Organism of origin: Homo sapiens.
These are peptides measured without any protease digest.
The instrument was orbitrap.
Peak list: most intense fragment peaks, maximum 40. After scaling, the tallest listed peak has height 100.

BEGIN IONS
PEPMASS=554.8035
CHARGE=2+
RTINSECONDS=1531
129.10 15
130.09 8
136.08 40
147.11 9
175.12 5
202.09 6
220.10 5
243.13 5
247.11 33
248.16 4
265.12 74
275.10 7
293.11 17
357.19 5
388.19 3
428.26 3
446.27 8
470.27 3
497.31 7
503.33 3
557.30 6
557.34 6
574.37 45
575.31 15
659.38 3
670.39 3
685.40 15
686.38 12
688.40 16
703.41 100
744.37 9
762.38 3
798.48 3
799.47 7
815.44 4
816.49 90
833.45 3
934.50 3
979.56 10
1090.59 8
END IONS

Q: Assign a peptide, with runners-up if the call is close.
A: EYIEARVTK
Chance of being right: 99%

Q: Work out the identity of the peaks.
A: y1 (147.11) | y2 (248.16) | y4 (503.33) | y5 (574.37) | y6 (703.41) | y7 (816.49) | y8 (979.56) | b2 (293.11) | b6 (762.38) | y1-H2O (129.10) | y1-NH3 (130.09) | y5-NH3 (557.34) | y6-H2O (685.40) | y6-NH3 (686.38) | y7-H2O (798.48) | y7-NH3 (799.47) | b2-H2O (275.10) | b3-H2O (388.19) | b6-H2O (744.37) | a2 (265.12) | internal-IE (243.13) | internal-EAR (357.19) | internal-ARVT (428.26) | internal-IEAR (470.27) | immonium Y (136.08)

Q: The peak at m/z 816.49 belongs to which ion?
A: Peak at m/z 816.49, assigned y7: the last 7 residues (IEARVTK), charge 1+.

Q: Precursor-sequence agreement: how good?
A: From the calculated m/z, 554.8035, an error of 0.0 ppm follows.